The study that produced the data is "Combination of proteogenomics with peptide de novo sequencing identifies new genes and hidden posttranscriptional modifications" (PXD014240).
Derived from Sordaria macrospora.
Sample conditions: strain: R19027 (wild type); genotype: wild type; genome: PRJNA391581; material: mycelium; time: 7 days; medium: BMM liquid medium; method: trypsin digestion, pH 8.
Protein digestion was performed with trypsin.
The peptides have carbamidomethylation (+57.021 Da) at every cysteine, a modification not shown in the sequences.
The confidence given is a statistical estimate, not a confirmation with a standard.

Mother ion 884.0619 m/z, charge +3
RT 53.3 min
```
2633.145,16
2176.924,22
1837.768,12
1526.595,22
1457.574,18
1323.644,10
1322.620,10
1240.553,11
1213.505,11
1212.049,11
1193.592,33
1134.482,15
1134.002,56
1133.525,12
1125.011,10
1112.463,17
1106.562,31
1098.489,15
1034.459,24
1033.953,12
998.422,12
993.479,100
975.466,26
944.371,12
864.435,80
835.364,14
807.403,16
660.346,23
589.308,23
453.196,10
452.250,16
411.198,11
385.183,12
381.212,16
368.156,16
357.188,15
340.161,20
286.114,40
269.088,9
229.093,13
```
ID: unknown
Observed mass: 2649.164 Da